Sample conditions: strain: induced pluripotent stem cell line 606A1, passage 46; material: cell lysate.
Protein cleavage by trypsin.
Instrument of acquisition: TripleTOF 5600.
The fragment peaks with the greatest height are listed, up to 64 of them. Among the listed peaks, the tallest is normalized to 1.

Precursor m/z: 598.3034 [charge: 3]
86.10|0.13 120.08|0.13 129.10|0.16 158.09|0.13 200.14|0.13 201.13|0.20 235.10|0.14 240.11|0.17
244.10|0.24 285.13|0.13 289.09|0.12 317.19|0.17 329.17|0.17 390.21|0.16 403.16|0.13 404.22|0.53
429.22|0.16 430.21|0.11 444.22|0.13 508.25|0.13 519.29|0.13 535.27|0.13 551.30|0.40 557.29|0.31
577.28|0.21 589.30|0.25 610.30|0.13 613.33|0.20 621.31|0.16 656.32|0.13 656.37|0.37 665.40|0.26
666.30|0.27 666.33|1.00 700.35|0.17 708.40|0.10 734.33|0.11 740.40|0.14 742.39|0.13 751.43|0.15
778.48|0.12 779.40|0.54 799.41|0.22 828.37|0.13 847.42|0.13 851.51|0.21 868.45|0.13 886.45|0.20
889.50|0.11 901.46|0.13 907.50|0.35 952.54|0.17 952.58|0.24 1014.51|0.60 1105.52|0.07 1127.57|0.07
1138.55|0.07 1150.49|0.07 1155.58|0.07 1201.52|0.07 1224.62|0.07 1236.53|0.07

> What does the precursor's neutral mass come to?
In daltons, 1791.888, from (m/z − 1.00728) × 3.

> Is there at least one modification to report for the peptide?
No, none to report.

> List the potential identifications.
AKEDIVTEQIDFSAAR (secure, 99%)

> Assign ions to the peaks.
666.33 -> y6, 1014.51 -> b9, 779.40 -> y7, 404.22 -> y4, 551.30 -> y5, 656.37 -> b6, 557.29 -> b5, 886.45 -> b8, 317.19 -> y3, 390.21 -> y7(2+), 120.08 -> F immonium, 200.14 -> b2, 610.30 -> y11-NH3(2+), 86.10 -> L/I immonium, 158.09 -> y1-NH3, 444.22 -> b4, 868.45 -> b8-H2O, 1224.62 -> b11-H2O

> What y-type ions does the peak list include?
y3, y4, y5, y6 and y7.

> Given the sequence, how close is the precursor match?
The deviation from the calculated m/z of 598.3074 is -6.6 ppm.

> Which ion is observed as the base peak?
m/z 666.33 is y6: the last 6 residues (DFSAAR), charge 1+.

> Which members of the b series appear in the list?
b2, b4, b5, b6, b8 and b9.